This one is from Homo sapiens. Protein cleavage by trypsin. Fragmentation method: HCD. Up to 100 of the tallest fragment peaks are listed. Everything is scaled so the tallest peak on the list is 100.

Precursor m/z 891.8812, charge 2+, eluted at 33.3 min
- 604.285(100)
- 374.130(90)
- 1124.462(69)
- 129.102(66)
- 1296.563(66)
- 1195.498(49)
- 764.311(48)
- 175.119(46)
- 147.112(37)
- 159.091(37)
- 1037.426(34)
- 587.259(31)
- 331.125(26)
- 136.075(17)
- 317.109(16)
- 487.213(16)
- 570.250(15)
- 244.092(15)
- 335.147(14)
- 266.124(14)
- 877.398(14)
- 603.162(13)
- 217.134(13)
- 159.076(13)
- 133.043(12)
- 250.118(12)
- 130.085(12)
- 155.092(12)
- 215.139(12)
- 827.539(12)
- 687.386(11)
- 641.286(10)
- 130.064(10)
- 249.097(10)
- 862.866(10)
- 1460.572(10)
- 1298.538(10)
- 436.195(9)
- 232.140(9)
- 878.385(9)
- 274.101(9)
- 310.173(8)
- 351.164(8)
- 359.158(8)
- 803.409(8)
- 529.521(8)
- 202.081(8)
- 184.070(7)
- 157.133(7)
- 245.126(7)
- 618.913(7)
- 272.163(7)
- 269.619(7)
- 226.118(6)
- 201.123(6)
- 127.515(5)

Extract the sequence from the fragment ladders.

In neutral form, the 2+ precursor at m/z 891.8812 has a mass of 1781.748 Da.

Reading the y ions from the C-terminus, with water plus a proton (19.018) as the start:
y1 175.119: +156.101 = R
y2 335.147: +160.028 = C(+57.02)
y3 436.195: +101.048 = T
y5 604.285: +168.090 = possibly A + P (order not shown)
y6 764.311: +160.026 = C(+57.02)
y7 877.398: +113.087 = L/I
y8 1037.426: +160.028 = C(+57.02)
y9 1124.462: +87.036 = S
y10 1195.498: +71.036 = A
Step from the final y ion to the whole peptide (MH+): 587.26 = a gap (residues unknown)

For the b series, read from the N-terminus and start from a proton (1.007):
b2 202.081: +201.074 = possibly N + S (order not shown)
b3 317.109: +115.028 = D
b4 374.130: +57.021 = G
b5 487.213: +113.083 = L/I

Between the cleavages of b 487.213 and y 1195.498, by the precursor mass: 101.05 = T

The steps fix (201.074 Da)DGLTASC(+57.02)LC(+57.02)(168.090 Da)TC(+57.02)R, where a mass stands for residues that they leave open. L = Leu or Ile.

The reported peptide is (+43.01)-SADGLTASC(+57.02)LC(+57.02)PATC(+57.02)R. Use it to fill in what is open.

The gap of 201.074 is (+43.01)-SA, calculated 201.075.
The gap of 168.090 is PA, calculated 168.090.
Calculated mass 1781.749 Da; observed 1781.748 Da.

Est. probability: 99%
Matched peaks:
y1: 175.12
y2: 335.15
y3: 436.20
y5: 604.29
y6: 764.31
y7: 877.40
y8: 1037.43
y9: 1124.46
y10: 1195.50
b2: 202.08
b3: 317.11
b4: 374.13
b5: 487.21
y5-NH3: 587.26
b2-H2O: 184.07
b6-H2O: 570.25
b7-H2O: 641.29
int AS: 159.08
int LT: 215.14
int ADG: 244.09
imm(C(cam)): 133.04